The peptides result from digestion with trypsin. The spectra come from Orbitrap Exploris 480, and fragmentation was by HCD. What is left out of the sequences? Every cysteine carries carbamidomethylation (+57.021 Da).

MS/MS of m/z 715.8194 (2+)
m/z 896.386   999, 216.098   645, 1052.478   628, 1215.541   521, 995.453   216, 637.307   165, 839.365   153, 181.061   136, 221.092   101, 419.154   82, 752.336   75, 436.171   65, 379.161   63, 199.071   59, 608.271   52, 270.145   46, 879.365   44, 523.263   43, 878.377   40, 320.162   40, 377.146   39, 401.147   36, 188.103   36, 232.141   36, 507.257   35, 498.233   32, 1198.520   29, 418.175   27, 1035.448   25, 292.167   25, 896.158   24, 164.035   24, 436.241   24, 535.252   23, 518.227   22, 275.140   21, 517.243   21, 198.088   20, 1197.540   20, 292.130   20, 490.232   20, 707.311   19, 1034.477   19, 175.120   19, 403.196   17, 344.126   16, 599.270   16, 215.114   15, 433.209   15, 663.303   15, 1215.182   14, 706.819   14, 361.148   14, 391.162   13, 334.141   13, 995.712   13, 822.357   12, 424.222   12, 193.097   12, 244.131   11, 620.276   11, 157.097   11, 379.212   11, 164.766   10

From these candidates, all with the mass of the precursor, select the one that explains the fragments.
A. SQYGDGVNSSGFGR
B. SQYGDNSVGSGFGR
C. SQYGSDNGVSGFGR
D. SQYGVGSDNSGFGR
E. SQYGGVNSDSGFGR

The answer is D, SQYGVGSDNSGFGR. How many b and y ions match? 12 for A, 11 for B, 11 for C, 16 for D and 12 for E.

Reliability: 0.99
Fragment matches:
y1+: 175.120
y2+: 232.141
y3+: 379.212
y5+: 523.263
y6+: 637.307
y7+: 752.336
y8+: 839.365
y9+: 896.386
y10+: 995.453
y10++: 498.233
y11+: 1052.478
y12+: 1215.541
y12++: 608.271
b2+: 216.098
b3+: 379.161
b5+: 535.252
y2-NH3+: 215.114
y6-NH3+: 620.276
y9-H2O+: 878.377
y9-NH3+: 879.365
y11-NH3+: 1035.448
y12-H2O+: 1197.540
y12-NH3+: 1198.520
y12-H2O++: 599.270
y13-H2O++: 663.303
b2-H2O+: 198.088
b2-NH3+: 199.071
b3-H2O+: 361.148
b4-H2O+: 418.175
b4-NH3+: 419.154
b5-H2O+: 517.243
b5-NH3+: 518.227
a2+: 188.103
a5+: 507.257
precursor-H2O++: 706.819
precursor-NH3++: 707.311
internal-GV: 157.097
internal-YG-CO: 193.097
internal-YG: 221.092
internal-VGS: 244.131
internal-QY: 292.130
internal-YGV: 320.162